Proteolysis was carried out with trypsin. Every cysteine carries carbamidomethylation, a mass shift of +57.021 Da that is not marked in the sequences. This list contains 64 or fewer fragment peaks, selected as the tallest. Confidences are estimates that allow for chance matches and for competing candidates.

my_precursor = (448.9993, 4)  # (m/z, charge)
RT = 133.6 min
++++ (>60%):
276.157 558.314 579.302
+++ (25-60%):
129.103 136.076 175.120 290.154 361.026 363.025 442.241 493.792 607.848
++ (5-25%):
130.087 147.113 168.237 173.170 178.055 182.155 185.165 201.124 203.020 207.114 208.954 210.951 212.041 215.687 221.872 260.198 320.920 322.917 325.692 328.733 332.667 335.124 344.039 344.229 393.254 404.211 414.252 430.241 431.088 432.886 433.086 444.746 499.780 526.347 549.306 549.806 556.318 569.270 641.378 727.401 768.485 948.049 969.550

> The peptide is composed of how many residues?
15 residues.

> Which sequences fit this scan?
GRVEHVESNEILVRR - 0.99

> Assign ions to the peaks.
{"175.120": "y1", "328.733": "y5^2", "393.254": "y6^2", "493.792": "y8^2", "558.314": "y9^2", "607.848": "y10^2", "442.241": "b4", "579.302": "b5", "290.154": "b5^2", "404.211": "b7^2", "569.270": "b10^2", "526.347": "y4-17", "969.550": "y8-17", "549.306": "y9-18^2", "444.746": "precursor-17^4", "549.806": "y9-18^2 iso1"}

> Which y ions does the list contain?
y1, y5, y6, y8, y9 and y10.

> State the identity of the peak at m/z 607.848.
The signal at m/z 607.848 corresponds to y10^2, namely the last 10 residues (VESNEILVRR), charge 2+.

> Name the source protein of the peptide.
DNA-directed RNA polymerase subunit beta (rpoB, Q932F8), residues 679 to 693.